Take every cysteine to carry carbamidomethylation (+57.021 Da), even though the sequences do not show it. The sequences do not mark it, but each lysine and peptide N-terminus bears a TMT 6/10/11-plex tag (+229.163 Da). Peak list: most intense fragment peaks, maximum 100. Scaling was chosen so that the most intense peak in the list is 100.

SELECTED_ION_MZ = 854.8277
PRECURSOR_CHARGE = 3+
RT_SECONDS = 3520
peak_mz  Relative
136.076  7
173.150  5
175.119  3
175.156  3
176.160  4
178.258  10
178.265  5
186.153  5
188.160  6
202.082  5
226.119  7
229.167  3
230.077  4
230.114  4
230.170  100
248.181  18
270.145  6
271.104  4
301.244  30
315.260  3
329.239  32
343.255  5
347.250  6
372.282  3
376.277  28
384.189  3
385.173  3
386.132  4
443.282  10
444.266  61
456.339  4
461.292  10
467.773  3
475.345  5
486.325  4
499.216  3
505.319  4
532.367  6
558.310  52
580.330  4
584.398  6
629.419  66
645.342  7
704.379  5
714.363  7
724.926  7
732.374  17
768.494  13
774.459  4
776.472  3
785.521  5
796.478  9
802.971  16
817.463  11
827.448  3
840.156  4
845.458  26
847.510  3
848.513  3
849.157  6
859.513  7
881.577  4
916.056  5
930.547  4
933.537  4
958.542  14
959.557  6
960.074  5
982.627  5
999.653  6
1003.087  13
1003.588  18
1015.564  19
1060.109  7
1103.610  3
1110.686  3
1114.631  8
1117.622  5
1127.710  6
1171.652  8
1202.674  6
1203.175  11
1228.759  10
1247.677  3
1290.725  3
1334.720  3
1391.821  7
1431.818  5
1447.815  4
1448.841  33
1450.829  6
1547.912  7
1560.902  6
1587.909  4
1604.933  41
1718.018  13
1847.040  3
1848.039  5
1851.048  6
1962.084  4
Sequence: VN(deam)NSSLIGVGYTQTLRPGVK
Probability: 0.65
Not ruled out: VNN(deam)SSLIGVGYTQTLRPGVK (0.35)
The fragments leave the site open.
From protein: Non-selective voltage-gated ion channel VDAC2 (Vdac2, G3GWR2)
Location: 249-268
Protein's organism: Cricetulus griseus
Observed mass: 2561.461 Da
Identified fragments, taking the likeliest candidate: 136.076: immonium Y, 202.082: internal NS, 230.077: internal N(deam)N, 230.114: internal TQ, 230.170: tag ion, 301.244: a(1), 329.239: b(1), 376.277: y(1), 444.266: b(2), 475.345: y(2), 532.367: y(3), 558.310: b(3), 629.419: y(4), 645.342: b(4), 704.379: a(5), 714.363: b(5)-H2O, 724.926: y(11)++, 732.374: b(5), 768.494: y(5)-NH3, 774.459: y(12)++, 785.521: y(5), 802.971: y(13)++, 817.463: a(6), 827.448: b(6)-H2O, 845.458: b(6), 849.157: precursor-NH3+++, 859.513: y(14)++, 881.577: y(6)-NH3, 916.056: y(15)++, 930.547: a(7), 958.542: b(7), 982.627: y(7)-NH3, 999.653: y(7), 1003.087: y(17)++, 1003.588: y(17)++ iso1, 1015.564: b(8), 1060.109: y(18)++, 1110.686: y(8)-NH3, 1114.631: b(9), 1117.622: y(19)++, 1127.710: y(8), 1171.652: b(10), 1228.759: y(9), 1334.720: b(11), 1391.821: y(10), 1431.818: y(11)-NH3, 1448.841: y(11), 1547.912: y(12), 1587.909: y(13)-NH3, 1604.933: y(13), 1718.018: y(14)

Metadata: The sample is from Cricetulus griseus. Conditions of this sample: tmt channels: CHO-K1-IgG cells, CHL-YN-IgG cells, lung tissue (triplicates); fraction: 12. Cleavage enzyme: trypsin. Spectra from Orbitrap Fusion Lumos, fragmentation method HCD.